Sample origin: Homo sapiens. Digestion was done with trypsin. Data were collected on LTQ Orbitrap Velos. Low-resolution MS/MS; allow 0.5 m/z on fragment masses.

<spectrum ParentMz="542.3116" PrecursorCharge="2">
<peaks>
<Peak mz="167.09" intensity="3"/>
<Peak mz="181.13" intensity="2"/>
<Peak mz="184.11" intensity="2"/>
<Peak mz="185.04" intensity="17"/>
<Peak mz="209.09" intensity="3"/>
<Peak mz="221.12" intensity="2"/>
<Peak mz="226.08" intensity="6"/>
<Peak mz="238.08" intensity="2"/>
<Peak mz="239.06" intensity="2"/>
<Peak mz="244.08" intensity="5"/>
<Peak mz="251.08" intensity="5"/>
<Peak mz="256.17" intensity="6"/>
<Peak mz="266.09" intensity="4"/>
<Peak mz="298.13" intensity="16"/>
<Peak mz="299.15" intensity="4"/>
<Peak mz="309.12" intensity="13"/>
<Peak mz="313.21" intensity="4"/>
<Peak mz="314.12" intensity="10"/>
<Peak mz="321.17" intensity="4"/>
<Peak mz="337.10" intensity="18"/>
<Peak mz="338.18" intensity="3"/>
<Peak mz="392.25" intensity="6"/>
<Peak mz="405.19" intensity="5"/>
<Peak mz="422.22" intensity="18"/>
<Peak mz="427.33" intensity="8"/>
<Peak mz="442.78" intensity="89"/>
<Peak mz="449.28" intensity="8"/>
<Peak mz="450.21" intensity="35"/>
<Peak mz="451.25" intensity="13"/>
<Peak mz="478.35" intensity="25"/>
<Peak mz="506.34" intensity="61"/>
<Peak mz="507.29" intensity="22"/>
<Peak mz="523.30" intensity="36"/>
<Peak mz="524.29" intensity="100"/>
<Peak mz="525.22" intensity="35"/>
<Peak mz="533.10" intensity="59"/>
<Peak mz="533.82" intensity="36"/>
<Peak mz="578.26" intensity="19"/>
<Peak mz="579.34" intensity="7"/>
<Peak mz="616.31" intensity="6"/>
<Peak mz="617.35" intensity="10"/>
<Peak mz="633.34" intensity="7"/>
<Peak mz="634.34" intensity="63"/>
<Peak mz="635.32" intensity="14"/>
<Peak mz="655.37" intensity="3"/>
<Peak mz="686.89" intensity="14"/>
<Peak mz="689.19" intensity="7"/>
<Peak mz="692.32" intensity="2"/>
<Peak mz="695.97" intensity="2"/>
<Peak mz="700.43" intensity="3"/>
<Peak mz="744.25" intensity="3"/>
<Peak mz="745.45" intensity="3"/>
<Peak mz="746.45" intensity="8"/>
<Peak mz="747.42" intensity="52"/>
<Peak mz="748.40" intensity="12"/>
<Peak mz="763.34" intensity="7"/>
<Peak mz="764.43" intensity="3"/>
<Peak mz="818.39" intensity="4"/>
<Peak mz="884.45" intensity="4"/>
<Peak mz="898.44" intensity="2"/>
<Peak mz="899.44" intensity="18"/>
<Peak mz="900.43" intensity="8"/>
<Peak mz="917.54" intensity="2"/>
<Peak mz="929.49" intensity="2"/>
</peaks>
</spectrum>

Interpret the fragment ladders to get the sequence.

The 2+ precursor ion, m/z 542.3116, has neutral mass 1082.609 Da.

We read the y series from the C-terminus, starting from water plus a proton (19.018):
y? 185.04: +166.02 = a stretch that the mass alone does not identify
y? 321.17: +136.13 = a stretch that the mass alone does not identify
y? 392.25: +71.08 = A
y? 449.28: +57.03 = G
y? 506.34: +57.06 = G
y? 634.34: +128.00 = K/Q
y? 747.42: +113.08 = L/I
y? 884.45: +137.03 = H
Step from the final y ion to the whole peptide (MH+): 199.17 = a gap (could be A + K/Q, in either order)

b ions: N-terminus first, starting mass one proton (1.007):
b? 337.10: +336.09 = a stretch that the mass alone does not identify
b? 450.21: +113.11 = L/I
b? 578.26: +128.05 = K/Q
b? 635.32: +57.06 = G
b? 692.32: +57.00 = G
b? 763.34: +71.02 = A
b? 899.44: +136.10 = a stretch that the mass alone does not identify
What is left from the last b ion to MH+ less water: 166.17 = a stretch that the mass alone does not identify

What the steps support is (199.17 Da)HL(K/Q)GGA(136.10 Da)(166.02 Da); they leave the rest open. L = Leu or Ile.

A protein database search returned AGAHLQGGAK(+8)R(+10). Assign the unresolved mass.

The gap of 199.17 is AGA, calculated 199.096.
The gap of 136.10 is K(+8), calculated 136.109.
The gap of 166.02 is R(+10), calculated 166.109.
The whole peptide comes to 1082.606 Da, against 1082.609 measured.

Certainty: 0.99
Labelled peaks:
185.04,y1
321.17,y2
392.25,y3
449.28,y4
506.34,y5
634.34,y6
747.42,y7
884.45,y8
442.78,y8^2
478.35,y9^2
337.10,b4
450.21,b5
578.26,b6
635.32,b7
692.32,b8
763.34,b9
899.44,b10
167.09,y1-H2O
616.31,y6-H2O
309.12,a4
422.22,a5
617.35,y6-NH3 or b7-H2O
533.10,prec-H2O^2
451.25,b5 isotope
507.29,y5 isotope
579.34,b6 isotope
748.40,y7 isotope
764.43,b9 isotope
900.43,b10 isotope